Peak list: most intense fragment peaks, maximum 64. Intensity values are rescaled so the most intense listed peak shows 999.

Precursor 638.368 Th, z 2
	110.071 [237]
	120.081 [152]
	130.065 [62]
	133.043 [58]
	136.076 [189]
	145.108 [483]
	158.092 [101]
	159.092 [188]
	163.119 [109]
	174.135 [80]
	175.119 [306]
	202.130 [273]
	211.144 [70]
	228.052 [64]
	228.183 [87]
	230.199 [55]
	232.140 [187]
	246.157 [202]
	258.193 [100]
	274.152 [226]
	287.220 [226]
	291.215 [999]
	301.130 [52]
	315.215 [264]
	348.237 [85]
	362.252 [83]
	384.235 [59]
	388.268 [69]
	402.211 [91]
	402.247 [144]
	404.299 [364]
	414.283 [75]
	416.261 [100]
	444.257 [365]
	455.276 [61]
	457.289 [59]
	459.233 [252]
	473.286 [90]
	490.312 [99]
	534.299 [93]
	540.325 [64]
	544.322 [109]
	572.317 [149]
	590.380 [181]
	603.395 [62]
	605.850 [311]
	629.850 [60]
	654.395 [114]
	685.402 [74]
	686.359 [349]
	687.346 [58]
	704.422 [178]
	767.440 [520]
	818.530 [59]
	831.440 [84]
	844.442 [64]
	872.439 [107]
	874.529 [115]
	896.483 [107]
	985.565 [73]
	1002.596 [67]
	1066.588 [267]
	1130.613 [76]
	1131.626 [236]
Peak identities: 291.215: y1, 404.299: y2, 590.380: y3, 704.422: y4, 874.529: y6, 274.152: b1, 402.211: b2, 459.233: b3, 572.317: b4, 686.359: b5, 872.439: b6, 985.565: y7-NH3, 246.157: a1, 544.322: a4, 844.442: a6, 629.850: precursor-NH3++, 159.092: immonium W, 145.108: intact tag
Candidates:
1. (itraq4)-EQGINWIK(itraq4) (confidence 0.99)
Modifications: an iTRAQ 4-plex tag on the N-terminus and an iTRAQ 4-plex tag on K8
Calculated mass: 1274.7227 Da
Backbone bonds with an ion: 7 of 7
Taxon: Mus musculus
Measured neutral mass: 1274.721 Da
Order not fixed by the main ion series: none

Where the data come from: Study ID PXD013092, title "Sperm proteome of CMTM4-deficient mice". Taxon: Mus musculus. Recorded for this sample: material: sperm; itraq mix: Cmtm4 knockout and wild type. The sample was digested using trypsin. Source instrument: Q Exactive.